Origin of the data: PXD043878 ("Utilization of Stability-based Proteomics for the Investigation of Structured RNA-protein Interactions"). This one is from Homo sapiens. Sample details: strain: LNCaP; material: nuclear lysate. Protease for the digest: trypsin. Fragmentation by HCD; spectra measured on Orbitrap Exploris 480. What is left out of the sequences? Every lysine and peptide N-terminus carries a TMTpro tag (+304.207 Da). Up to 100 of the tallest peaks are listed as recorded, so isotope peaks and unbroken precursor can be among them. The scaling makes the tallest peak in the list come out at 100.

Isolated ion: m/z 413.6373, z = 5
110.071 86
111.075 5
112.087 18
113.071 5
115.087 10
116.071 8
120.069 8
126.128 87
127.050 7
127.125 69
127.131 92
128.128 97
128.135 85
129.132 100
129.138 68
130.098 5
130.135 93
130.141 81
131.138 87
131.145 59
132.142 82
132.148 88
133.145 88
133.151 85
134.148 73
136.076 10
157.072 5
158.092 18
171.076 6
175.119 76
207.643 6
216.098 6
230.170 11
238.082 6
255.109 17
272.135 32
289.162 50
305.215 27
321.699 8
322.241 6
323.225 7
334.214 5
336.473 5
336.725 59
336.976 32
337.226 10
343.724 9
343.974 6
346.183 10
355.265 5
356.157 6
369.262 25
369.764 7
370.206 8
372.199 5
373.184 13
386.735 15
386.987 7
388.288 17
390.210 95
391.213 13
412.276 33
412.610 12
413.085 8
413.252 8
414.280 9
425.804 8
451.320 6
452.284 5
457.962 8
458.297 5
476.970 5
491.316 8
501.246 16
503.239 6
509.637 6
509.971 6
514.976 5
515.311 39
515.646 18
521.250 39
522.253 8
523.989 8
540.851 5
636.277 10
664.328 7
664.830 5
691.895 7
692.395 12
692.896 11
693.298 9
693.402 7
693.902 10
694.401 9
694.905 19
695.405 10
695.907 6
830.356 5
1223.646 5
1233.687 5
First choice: KIIRDHGDMTNR (99%)
PTMs: only the fixed ones
Molecular formula: C75[13C]14H152N24[15N]4O25S
Intensity explained: 78%
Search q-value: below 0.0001
Protein's organism: Homo sapiens
Measured neutral mass: 2063.150 Da
Residues the ladder does not order: I3-D5
Identified fragments:
129.132 → reporter
128.128 → reporter
390.210 → y3
130.135 → reporter
127.131 → reporter
132.148 → reporter
133.145 → reporter
126.128 → reporter
131.138 → reporter
110.071 → Imm-H
133.151 → reporter
128.135 → reporter
132.142 → reporter
130.141 → reporter
175.119 → y1
134.148 → reporter
127.125 → reporter
129.138 → reporter
131.145 → reporter
289.162 → y2
515.311 → b8+++
521.250 → y4
272.135 → y2-NH3
305.215 → cleaved tag
369.262 → b1++
515.646 → b8+++ M+1
158.092 → y1-NH3
112.087 → Imm-R-NH3
391.213 → y3 M+1
373.184 → y3-NH3
636.277 → y5
693.298 → y6
522.253 → y4 M+1
425.804 → b2++
457.962 → b6+++
664.328 → y11++
369.764 → b1++ M+1
503.239 → y4-H2O
216.098 → internal TN
664.830 → y11++ M+1
458.297 → b6+++ M+1
476.970 → b7+++
830.356 → y7
372.199 → y3-H2O
111.075 → Imm-H M+1